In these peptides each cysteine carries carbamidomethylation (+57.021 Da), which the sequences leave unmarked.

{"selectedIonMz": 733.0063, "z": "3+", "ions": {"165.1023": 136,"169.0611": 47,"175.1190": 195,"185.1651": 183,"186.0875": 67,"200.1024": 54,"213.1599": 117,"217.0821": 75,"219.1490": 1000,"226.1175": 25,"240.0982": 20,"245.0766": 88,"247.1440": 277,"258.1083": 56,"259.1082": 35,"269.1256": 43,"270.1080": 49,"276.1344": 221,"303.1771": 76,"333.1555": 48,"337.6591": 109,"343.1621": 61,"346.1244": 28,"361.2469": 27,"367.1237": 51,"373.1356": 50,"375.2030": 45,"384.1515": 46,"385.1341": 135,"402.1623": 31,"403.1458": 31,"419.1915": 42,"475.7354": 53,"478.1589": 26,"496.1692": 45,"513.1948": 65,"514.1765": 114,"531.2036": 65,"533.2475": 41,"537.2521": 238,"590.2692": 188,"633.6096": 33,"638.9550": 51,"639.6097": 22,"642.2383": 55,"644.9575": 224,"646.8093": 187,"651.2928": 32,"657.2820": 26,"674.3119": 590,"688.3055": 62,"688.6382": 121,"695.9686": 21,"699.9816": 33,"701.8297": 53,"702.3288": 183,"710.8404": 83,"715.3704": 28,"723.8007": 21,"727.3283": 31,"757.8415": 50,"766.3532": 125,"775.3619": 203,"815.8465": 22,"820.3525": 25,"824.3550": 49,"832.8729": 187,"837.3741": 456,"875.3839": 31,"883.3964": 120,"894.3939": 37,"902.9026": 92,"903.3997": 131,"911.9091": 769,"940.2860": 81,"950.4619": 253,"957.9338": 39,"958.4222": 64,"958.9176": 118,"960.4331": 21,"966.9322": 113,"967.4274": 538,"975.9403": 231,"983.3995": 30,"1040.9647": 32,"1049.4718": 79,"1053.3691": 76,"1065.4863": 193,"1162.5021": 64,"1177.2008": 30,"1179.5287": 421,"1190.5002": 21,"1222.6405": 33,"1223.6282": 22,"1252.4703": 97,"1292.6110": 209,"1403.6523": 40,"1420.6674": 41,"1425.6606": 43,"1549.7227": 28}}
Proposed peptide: VFQGTDEQLNDLYHN(-17.03)HQR (70%)
Peak assignments: 175.1190 y1, 186.0875 int. QG, 217.0821 int. TD, 219.1490 a2, 240.0982 int. EQ-H2O, 245.0766 int. DE, 247.1440 b2, 258.1083 int. EQ, 276.1344 int. FQ, 303.1771 y2, 333.1555 int. FQG, 337.6591 y5^2, 343.1621 int. LND, 346.1244 int. TDE, 373.1356 int. DEQ, 375.2030 b3, 402.1623 int. QGTD, 403.1458 int. GTDE, 419.1915 y6^2, 475.7354 y7^2, 533.2475 y8^2, 537.2521 y4, 590.2692 y9^2, 646.8093 y10^2, 657.2820 y5-NH3, 674.3119 y5, 699.9816 y17^3, 701.8297 y11-H2O^2, 702.3288 y11-NH3^2, 710.8404 y11^2, 727.3283 parent-NH3^3, 766.3532 y12-H2O^2, 775.3619 y12^2, 820.3525 y6-NH3, 824.3550 y13-NH3^2, 832.8729 y13^2, 837.3741 y6, 883.3964 y14^2, 902.9026 y15-H2O^2, 903.3997 y15-NH3^2, 911.9091 y15^2, 950.4619 y7, 966.9322 y16-H2O^2, 967.4274 y16-NH3^2, 975.9403 y16^2, 1040.9647 y17-NH3^2, 1049.4718 y17^2, 1065.4863 y8, 1162.5021 y9-NH3, 1179.5287 y9, 1292.6110 y10, 1403.6523 y11-NH3, 1420.6674 y11, 1549.7227 y12

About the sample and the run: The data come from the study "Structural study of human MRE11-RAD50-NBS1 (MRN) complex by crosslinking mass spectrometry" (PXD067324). Sample: Homo sapiens. Crosslinking mass spectrometry of purified recombinant human MRE11-RAD50-NBS1 (MRN) complex bound to DNA in the presence of ATM, to support cryo-EM structural models of DNA end sensing. One crosslinked gel sample was injected twice with two stepped collision energy settings. Sample conditions: material: purified recombinant MRN complex with ATM and DNA; strain: Expi293F (expression host); treatment: BS3 crosslinking with 80 bp dsDNA, ATP and ATM; extract: in-gel trypsin digest. Proteolytic enzyme: trypsin. These spectra were measured on Orbitrap Exploris 480. Processing: isotope clusters collapsed and converted to charge 1; other peaks left as measured.